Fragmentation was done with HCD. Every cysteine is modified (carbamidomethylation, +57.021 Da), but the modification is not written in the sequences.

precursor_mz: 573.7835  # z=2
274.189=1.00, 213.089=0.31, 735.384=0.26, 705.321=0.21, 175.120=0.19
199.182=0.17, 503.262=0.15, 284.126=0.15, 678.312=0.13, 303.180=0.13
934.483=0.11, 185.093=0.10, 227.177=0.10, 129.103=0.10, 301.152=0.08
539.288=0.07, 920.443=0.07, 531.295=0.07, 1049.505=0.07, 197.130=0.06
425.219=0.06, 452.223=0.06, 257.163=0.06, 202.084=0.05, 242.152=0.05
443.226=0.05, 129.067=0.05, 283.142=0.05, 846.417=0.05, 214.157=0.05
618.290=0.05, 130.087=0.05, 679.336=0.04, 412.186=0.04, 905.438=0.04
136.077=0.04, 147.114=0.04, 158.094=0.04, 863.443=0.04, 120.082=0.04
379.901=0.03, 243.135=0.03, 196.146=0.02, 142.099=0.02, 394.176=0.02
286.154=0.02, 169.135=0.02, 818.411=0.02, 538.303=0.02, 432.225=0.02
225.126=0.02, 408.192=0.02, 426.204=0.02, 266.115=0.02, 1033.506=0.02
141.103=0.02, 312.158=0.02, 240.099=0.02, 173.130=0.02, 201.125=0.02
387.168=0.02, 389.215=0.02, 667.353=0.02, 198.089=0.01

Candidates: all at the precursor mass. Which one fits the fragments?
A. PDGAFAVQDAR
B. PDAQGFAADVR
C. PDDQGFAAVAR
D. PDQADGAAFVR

Answer: B

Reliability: 99%
Assigned peaks: 274.189 y(2), 213.089 b(2), 735.384 y(7), 175.120 y(1), 284.126 b(3), 934.483 y(9), 185.093 a(2), 531.295 y(5), 1049.505 y(10), 257.163 y(2)-NH3, 443.226 y(4)-NH3, 846.417 y(8)-NH3, 412.186 b(4), 158.094 y(1)-NH3, 863.443 y(8), 120.082 imm(F), 394.176 b(4)-H2O, 432.225 y(8)++, 266.115 b(3)-H2O, 389.215 y(3)